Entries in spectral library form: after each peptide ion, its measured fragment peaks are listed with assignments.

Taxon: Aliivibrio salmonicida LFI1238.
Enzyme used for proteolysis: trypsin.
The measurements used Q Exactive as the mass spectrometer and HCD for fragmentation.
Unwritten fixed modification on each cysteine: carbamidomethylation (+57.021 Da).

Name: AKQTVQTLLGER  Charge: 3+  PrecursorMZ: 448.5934
101.071 42 imm(Q)
102.055 7 imm(E)
110.072 40
112.087 8 imm(R-NH3)
120.081 26
129.102 83
130.086 12
136.076 13
147.113 15
158.092 9 y(1)-NH3+
173.128 9
175.119 50 y(1)+
185.165 30
187.071 7 GE internal
187.144 13
200.139 13 b(2)+
204.134 12
212.103 15
237.134 7
250.663 10
268.108 7
275.171 8
285.135 25
311.171 7 b(3)-NH3+
326.146 9
344.156 10 y(3)-NH3+
361.183 75 y(3)+
362.205 8
384.203 17
404.239 7
429.246 7 b(4)+
457.241 12 y(4)-NH3+
474.267 100 y(4)+
492.249 16
528.313 7 b(5)+
587.351 18 y(5)+
688.399 26 y(6)+
739.409 9 b(7)-H2O+
747.361 10
846.432 13
Confidence in the match: firm